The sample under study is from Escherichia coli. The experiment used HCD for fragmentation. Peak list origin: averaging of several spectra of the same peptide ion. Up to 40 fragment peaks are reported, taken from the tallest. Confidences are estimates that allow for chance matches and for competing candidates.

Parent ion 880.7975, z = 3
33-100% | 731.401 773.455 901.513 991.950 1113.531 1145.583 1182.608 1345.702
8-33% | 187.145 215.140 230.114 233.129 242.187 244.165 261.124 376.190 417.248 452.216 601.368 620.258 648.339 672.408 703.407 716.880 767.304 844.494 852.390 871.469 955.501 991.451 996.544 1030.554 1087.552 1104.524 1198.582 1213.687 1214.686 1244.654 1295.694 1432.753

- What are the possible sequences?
  #1 RWIFGAPPAGEITVDEGATAAILER (secure)

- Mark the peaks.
  731.40 is b6, 1145.58 is y11, 901.51 is y9, 1182.61 is b11, 773.46 is y7, 1345.70 is y13, 1030.55 is y10, 215.14 is internal IT, 452.22 is internal PPAGE, 1244.65 is y12, 672.41 is y6, 601.37 is y5, 417.25 is y3, 844.49 is y8, 703.41 is a6, 955.50 is y19++, 187.15 is internal IT-CO, 996.54 is b9, 1295.69 is b12, 230.11 is internal GAT

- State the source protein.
  Glutamate 5-kinase (proB, P0A7B5), residues 267 to 291.